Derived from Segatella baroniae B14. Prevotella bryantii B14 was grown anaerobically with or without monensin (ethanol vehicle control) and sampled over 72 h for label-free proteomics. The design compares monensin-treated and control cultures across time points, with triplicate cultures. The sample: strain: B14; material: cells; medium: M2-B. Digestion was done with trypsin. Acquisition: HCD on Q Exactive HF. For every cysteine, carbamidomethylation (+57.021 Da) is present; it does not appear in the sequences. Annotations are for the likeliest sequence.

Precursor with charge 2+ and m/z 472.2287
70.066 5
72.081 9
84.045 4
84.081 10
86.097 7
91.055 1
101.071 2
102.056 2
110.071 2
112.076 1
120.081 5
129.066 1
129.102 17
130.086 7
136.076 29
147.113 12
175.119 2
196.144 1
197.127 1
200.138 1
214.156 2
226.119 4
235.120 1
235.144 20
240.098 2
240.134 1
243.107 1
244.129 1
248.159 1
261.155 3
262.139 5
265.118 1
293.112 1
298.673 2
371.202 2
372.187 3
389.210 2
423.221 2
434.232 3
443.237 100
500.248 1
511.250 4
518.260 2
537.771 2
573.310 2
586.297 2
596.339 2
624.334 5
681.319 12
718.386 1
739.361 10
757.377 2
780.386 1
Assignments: 136.08 immonium Y; 235.14 a2; 129.10 y1-H2O; 147.11 y1; 681.32 y5; 84.08 immonium K-NH3; 72.08 immonium V; 130.09 y1-NH3; 84.05 immonium E-H2O; 372.19 y3-NH3; 261.16 y2; 389.21 y3; 518.26 y4; 102.06 immonium E; 371.20 y3-H2O; 101.07 immonium Q; 244.13 y2-NH3; 500.25 y4-H2O; 780.39 y6
ID: YVYEQNK [firm]
Mods: none
Molecular formula: C43H62N10O14
Calculated mass: 942.4447 Da
Mass error: -2.0 ppm
Explained intensity: 43%
From protein: Putative lipoprotein (PBR_0668, D8DZR1)
Position in protein: 154-160
Taxon: Segatella baroniae